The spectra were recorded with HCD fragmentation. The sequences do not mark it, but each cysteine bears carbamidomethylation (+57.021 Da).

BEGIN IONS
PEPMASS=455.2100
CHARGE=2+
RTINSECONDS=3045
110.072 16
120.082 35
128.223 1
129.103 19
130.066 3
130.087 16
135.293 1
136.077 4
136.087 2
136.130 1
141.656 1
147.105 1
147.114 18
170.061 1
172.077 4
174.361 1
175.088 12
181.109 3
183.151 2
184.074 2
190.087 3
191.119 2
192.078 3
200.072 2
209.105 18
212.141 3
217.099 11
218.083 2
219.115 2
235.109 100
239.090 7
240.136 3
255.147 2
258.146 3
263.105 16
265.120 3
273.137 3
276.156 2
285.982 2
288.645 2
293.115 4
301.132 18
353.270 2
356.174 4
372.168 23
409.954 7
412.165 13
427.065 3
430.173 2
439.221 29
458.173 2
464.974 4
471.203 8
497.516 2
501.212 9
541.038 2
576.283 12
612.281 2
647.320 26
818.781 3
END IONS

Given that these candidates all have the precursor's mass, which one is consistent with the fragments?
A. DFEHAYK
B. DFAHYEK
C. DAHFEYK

B, peptide DFAHYEK. Matching the b and y ions to the spectrum gives 3 for A, 8 for B and 3 for C.

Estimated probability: 98%
Fragment matches:
- 147.114: y1
- 276.156: y2
- 439.221: y3
- 576.283: y4
- 288.645: y4++
- 647.320: y5
- 263.105: b2
- 471.203: b4
- 129.103: y1-H2O
- 130.087: y1-NH3
- 258.146: y2-H2O
- 235.109: a2
- 181.109: int AH-CO
- 191.119: int FA-CO
- 209.105: int AH
- 219.115: int FA
- 265.120: int YE-CO
- 273.137: int HY-CO
- 293.115: int YE
- 301.132: int HY
- 356.174: int FAH
- 372.168: int AHY
- 412.165: int HYE-H2O
- 430.173: int HYE
- 501.212: int AHYE
- 110.072: H immonium
- 120.082: F immonium
- 136.077: Y immonium